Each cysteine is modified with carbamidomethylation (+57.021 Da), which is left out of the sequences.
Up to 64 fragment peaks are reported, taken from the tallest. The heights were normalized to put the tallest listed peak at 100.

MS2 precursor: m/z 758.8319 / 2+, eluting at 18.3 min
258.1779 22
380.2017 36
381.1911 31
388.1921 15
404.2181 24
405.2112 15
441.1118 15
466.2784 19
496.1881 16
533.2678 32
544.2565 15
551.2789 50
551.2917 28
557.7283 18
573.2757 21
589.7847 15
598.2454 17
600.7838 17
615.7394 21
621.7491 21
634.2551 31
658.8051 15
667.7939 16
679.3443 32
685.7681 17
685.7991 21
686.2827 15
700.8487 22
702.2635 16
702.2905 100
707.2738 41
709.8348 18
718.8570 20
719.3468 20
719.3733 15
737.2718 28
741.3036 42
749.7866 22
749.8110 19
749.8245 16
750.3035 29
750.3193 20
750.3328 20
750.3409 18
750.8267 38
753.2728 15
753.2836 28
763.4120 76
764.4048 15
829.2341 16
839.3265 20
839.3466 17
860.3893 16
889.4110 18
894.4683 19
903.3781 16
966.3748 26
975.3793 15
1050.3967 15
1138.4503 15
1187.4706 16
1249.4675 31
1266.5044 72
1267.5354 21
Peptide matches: {"LHEY[Phospho]NTQFQEK": "99%"}
PTMs: phosphorylation on Y4
Chemical formula: C64H94N17O24P
Calculated mass: 1515.6395 Da
Precursor error: +6.4 ppm
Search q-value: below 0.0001
From protein: Phosphatidylinositol 3-kinase regulatory subunit alpha (PIK3R1, P27986)
Location: 449-459
Protein's organism: Homo sapiens
Precursor neutral mass: 1515.649 Da
Ion assignments: 702.29: y10(2+); 1266.50: y9; 551.28: y4; 679.34: y5; 533.27: y4-H2O; 1249.47: y9-NH3; 737.27: b5; 966.37: b7; 404.22: y3; 750.32: precursor-NH3(2+); 750.33: precursor-H2O(2+) 13C; 709.83: precursor-H3PO4(2+); 685.77: b10(2+); 749.82: precursor-H2O(2+)

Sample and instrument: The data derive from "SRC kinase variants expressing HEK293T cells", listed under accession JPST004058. The sample under study is from Homo sapiens. Recorded for this sample: strain: HEK293T; material: cell lysate; extract: TiO2 phosphopeptide enrichment. The proteins had been digested by trypsin.